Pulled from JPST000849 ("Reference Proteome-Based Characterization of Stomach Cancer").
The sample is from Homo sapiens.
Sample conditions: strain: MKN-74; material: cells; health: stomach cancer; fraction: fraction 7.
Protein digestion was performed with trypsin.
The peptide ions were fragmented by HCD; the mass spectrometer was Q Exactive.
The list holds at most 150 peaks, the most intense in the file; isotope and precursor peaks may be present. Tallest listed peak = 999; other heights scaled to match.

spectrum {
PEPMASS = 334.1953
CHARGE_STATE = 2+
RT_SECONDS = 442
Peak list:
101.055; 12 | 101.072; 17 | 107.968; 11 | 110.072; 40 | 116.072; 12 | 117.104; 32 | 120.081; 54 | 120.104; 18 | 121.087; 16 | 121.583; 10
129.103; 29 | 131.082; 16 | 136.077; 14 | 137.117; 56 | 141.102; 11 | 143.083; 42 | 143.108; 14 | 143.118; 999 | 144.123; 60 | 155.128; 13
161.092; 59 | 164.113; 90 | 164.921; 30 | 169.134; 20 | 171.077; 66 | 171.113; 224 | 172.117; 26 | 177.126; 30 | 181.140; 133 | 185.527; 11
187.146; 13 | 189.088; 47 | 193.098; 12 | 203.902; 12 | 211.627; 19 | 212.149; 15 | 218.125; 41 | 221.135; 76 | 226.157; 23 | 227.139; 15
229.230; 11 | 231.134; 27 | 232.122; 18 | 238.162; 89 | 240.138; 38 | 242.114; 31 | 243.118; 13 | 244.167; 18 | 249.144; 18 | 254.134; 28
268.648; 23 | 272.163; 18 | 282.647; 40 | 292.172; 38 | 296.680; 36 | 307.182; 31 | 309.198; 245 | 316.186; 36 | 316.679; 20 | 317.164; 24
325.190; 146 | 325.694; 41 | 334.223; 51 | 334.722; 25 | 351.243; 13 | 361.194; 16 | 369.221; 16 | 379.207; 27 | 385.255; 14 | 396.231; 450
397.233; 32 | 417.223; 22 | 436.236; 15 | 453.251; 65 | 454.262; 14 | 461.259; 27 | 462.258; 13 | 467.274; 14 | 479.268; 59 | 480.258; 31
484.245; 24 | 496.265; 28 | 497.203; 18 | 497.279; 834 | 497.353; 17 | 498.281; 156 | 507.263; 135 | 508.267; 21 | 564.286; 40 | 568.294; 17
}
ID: GLTSAGR(+6)
Probability: 0.98
Mods: a heavy SILAC label on R7
Formula: C20[13C]6H48N10O10
Calculated mass: 666.3756 Da
Precursor mass error: +0.6 ppm
Explained intensity: 72%
Backbone bonds with an ion: 5 of 6
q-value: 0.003
From protein: Large ribosomal subunit protein eL15 (RPL15, P61313)
Position in protein: 163-169
Taxon: Homo sapiens
Measured neutral mass: 666.376 Da
Stretches of unproven order: G1-L2
Interpreted peaks:
181.140  y1
238.162  y2
309.198  y3
396.231  y4
497.279  y5
249.144  y5++
171.113  b2
272.163  b3
164.113  y1-NH3
221.135  y2-NH3
292.172  y3-NH3
379.207  y4-NH3
479.268  y5-H2O
240.138  y5-H2O++
296.680  y6-H2O++
143.118  a2
244.167  a3
325.190  prec-H2O++
161.092  internal-TS-CO
171.077  internal-TS-H2O
189.088  internal-TS
144.123  a2 iso1
172.117  b2 iso1
325.694  prec-H2O++ iso1
397.233  y4 iso1
498.281  y5 iso1